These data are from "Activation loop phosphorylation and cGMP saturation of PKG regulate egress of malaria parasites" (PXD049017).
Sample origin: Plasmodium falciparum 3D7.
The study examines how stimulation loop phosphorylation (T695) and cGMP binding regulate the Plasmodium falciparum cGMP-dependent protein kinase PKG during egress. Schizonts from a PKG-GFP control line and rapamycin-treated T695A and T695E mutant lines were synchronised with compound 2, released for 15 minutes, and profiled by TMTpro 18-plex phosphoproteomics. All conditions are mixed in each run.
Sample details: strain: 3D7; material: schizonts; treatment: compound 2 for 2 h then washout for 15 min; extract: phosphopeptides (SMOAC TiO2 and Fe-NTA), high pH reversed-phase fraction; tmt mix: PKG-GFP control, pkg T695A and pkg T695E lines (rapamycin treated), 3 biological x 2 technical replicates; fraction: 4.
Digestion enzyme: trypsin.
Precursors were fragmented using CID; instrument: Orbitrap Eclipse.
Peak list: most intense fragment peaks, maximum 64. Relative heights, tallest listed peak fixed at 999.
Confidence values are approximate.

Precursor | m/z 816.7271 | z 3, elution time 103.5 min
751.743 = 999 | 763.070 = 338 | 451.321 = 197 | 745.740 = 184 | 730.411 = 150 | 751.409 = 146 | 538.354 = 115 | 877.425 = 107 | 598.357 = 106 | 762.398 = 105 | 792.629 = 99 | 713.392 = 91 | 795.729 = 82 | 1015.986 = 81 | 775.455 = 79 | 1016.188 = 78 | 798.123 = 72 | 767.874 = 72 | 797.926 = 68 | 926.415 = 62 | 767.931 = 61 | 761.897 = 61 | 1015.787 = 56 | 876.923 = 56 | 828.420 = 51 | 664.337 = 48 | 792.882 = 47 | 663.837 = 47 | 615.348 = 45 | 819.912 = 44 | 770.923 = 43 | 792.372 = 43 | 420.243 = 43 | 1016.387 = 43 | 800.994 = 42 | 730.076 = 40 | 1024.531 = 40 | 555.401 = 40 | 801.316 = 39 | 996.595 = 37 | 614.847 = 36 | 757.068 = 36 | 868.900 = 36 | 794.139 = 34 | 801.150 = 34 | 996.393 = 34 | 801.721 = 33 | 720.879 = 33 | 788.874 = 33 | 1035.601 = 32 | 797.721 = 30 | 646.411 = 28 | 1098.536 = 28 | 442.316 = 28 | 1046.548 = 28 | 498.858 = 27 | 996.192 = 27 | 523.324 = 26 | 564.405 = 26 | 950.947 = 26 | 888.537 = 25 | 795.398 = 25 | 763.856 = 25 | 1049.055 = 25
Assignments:
451.321 → y1 +K(+304.21)
598.357 → y2 +M(+15.99)
420.243 → b1 +(+304.21)-D
646.411 → b3 +II
775.455 → b4 +E
888.537 → b5 +I
663.837 → b8(2+) +RS(+79.97)D
1024.531 → y6-H3PO4
614.847 → b8-H3PO4(2+)
761.897 → b10-H3PO4(2+)
876.923 → b12-H3PO4(2+)
795.398 → p-CH4SO(3+)
615.348 → b8-H3PO4(2+) 13C
664.337 → b8(2+) 13C
762.398 → b10-H3PO4(2+) 13C
877.425 → b12-H3PO4(2+) 13C
First choice: (+304.21)-DIIEIRS(+79.97)DLT(+79.97)DDM(+15.99)K(+304.21), 99%
Precursor mass error: +1.7 ppm
Intensity explained: 22%
Backbone bonds with an ion: 7 of 13
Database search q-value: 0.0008
Organism: Plasmodium falciparum
Measured neutral mass: 2447.159 Da